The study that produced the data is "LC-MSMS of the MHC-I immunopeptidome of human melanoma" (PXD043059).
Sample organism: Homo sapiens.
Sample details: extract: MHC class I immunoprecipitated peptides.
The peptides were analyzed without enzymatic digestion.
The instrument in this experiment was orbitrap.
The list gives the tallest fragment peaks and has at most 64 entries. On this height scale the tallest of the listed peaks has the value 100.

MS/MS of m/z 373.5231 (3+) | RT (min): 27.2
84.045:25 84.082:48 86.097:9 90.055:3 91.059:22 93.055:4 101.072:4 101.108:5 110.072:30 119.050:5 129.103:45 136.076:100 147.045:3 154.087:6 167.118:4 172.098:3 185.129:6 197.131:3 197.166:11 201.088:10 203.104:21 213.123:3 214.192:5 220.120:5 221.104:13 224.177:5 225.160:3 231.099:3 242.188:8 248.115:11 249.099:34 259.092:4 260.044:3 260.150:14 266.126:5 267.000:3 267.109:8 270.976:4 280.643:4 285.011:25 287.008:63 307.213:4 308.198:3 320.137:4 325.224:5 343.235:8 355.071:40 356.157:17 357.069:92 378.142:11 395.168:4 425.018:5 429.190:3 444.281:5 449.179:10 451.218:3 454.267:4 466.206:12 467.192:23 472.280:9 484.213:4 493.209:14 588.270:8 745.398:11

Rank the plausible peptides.
  KITEYQHEA: 99%

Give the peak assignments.
84.045 immonium E-18 | 84.082 immonium K-17 | 86.097 immonium L/I | 90.055 y1 | 101.072 immonium Q | 101.108 a1 | 110.072 immonium H | 136.076 immonium Y | 201.088 y2-18 | 214.192 a2 | 224.177 b2-18 | 225.160 b2-17 | 242.188 b2 | 325.224 b3-18 | 343.235 b3 | 356.157 y3 | 395.168 int. QHE | 429.190 int. YQH | 444.281 a4 | 454.267 b4-18 | 466.206 y4-18 | 467.192 y4-17 | 472.280 b4 | 484.213 y4 | 745.398 b6-18

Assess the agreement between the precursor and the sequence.
Error in ppm: +6.3 (calculated m/z 373.5207).